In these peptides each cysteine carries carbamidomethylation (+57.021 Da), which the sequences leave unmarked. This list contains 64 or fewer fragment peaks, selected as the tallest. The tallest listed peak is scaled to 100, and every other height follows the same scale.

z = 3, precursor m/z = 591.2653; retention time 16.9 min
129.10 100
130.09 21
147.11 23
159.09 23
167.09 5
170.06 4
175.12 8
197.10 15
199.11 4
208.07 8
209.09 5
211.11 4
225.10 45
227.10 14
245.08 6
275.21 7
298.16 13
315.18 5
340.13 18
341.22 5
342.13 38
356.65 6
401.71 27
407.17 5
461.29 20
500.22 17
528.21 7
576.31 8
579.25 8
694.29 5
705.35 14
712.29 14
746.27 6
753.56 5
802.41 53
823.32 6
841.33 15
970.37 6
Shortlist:
1. SHDKEDEEPEDWKK - 0.99
PTMs: none; Calculated monoisotopic mass: 1770.7697 Da; Precursor mass error: +2.5 ppm; Bonds covered: 10 of 13; Measured neutral mass: 1770.774 Da
Fragment ions: y1 at 147.11; y2 at 275.21; y3 at 461.29; y4 at 576.31; y5 at 705.35; y6 at 802.41; y6++ at 401.71; b2 at 225.10; b3 at 340.13; b6 at 712.29; b6++ at 356.65; b7 at 841.33; b8 at 970.37; y1-H2O at 129.10; y1-NH3 at 130.09; b5-H2O at 579.25; b7-H2O at 823.32; a2 at 197.10; internal EP-CO at 199.11; internal EP-H2O at 209.09; internal EP at 227.10; internal ED at 245.08; internal WK at 315.18; internal PED at 342.13; internal PEDW at 528.21; imm. W at 159.09

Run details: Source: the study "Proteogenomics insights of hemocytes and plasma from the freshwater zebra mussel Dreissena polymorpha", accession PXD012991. The sample is from Dreissena polymorpha. Digestion of the proteins employed trypsin. MS instrument: Q Exactive.